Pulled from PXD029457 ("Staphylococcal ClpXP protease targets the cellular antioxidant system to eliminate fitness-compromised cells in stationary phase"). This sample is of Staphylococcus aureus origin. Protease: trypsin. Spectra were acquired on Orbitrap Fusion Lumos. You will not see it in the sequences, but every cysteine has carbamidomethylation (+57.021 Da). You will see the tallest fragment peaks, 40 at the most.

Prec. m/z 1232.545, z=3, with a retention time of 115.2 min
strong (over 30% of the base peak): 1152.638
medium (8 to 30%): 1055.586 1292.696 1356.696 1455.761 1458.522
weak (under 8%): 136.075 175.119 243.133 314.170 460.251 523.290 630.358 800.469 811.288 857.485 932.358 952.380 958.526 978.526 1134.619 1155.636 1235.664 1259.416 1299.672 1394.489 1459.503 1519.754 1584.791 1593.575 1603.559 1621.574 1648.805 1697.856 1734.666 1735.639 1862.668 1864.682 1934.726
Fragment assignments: 136.075 is Imm-Y | 175.119 is y1 | 243.133 is int IE | 314.170 is int IEA | 460.251 is y4 | 523.290 is int PPTGGL | 630.358 is y6 | 800.469 is y8 | 811.288 is b14 2+ | 857.485 is y9 | 932.358 is b16 2+ | 952.380 is b9 | 958.526 is y10 | 1055.586 is y11 | 1134.619 is y12-H2O | 1152.638 is y12 | 1292.696 is y14-CH4SO | 1299.672 is y13 | 1356.696 is y14 | 1455.761 is y15-CH4SO | 1458.522 is b13 | 1519.754 is y15 | 1593.575 is a14 | 1603.559 is b14-H2O | 1621.574 is b14 | 1648.805 is y16 | 1734.666 is b15 | 1934.726 is b17
Best hit: AQGNDEAHEM(+15.99)DEDYIEALEYGM(+15.99)PPTGGLGIGIDR
How sure: 0.99
Modified residues: oxidation on M10 and oxidation on M22
Elemental formula: C155H235N41O60S2
Matched intensity: 91%
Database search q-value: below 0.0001
Neutral mass: 3694.613 Da
Order not fixed by the main ion series: A1-E9, M10-D13, G27-L28, G29-I30, G31-D33